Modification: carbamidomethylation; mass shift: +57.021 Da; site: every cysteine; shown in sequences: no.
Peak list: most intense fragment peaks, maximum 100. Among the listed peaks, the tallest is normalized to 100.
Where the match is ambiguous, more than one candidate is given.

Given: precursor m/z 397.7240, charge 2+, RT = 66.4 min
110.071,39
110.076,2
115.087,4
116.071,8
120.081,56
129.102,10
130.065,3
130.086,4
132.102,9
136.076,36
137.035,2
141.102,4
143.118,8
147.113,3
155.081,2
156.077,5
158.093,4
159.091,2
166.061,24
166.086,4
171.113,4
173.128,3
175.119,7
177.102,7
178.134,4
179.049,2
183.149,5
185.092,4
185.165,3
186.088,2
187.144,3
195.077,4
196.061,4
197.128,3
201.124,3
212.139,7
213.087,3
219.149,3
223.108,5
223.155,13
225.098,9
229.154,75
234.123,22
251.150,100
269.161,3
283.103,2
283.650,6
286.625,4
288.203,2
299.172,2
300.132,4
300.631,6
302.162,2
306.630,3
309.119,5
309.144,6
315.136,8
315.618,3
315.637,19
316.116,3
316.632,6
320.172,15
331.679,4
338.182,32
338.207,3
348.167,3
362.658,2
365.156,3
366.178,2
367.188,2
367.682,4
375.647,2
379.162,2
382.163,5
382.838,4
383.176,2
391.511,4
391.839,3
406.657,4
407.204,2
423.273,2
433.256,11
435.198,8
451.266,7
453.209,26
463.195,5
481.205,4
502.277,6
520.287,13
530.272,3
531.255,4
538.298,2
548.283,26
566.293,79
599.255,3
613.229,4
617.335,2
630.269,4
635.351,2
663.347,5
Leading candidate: HSIEVPI
Certainty: about even
Peaks accounted for: 132.102: y1 | 229.154: y2 | 225.098: b2 | 338.182: b3 | 566.293: b5 | 283.650: b5++ | 663.347: b6 | 320.172: b3-H2O | 548.283: b5-H2O | 538.298: a5 | 635.351: a6 | 110.071: imm H

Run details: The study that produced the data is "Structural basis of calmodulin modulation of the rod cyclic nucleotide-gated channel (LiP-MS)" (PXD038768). The biological source of the sample is Bos taurus. Sample conditions: material: rod outer segment membranes. The peptides come from proteins digested with trypsin. Fragment spectra were generated by HCD and measured on Orbitrap Exploris 480.